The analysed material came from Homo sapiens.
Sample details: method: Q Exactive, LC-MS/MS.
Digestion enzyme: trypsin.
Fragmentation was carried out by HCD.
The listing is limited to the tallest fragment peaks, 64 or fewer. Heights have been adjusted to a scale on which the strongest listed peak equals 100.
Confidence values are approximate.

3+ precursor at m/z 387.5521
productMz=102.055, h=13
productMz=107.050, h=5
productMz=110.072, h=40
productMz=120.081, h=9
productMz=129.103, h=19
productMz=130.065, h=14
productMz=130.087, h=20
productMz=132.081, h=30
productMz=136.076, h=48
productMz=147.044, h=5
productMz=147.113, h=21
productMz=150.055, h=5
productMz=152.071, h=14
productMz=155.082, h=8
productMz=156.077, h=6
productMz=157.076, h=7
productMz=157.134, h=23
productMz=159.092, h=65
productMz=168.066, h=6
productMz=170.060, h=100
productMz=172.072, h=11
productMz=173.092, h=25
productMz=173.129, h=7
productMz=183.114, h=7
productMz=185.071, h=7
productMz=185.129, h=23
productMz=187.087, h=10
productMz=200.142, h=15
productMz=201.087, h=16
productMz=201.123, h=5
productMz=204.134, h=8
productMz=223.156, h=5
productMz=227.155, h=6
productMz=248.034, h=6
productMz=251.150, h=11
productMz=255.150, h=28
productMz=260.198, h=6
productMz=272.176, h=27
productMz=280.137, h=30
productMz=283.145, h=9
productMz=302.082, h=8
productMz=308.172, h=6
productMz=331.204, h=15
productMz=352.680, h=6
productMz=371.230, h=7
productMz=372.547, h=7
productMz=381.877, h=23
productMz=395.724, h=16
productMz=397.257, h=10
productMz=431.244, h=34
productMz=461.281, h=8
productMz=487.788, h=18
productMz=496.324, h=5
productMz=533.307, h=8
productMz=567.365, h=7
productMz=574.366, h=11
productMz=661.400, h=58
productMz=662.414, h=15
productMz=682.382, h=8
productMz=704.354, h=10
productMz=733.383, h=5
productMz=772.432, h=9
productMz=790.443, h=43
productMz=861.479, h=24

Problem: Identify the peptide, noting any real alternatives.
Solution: WLAESIRTGK [high]

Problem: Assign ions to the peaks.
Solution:
159.092  imm. W
661.400  y6
790.443  y7
431.244  y8^2
272.176  a2
861.479  y8
381.877  precursor-NH3^3
147.113  y1
130.087  y1-NH3
129.103  y1-H2O
487.788  y9^2
395.724  y7^2
331.204  y6^2
102.055  imm. E
574.366  y5
772.432  y7-H2O
461.281  y4
204.134  y2

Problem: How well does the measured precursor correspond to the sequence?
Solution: The error is -0.4 ppm, given a calculated m/z of 387.5523.

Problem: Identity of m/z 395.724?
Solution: Identity of m/z 395.724: y7^2 - the last 7 residues (ESIRTGK), charge 2+.

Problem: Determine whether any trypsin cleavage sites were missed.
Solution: 1: after R7.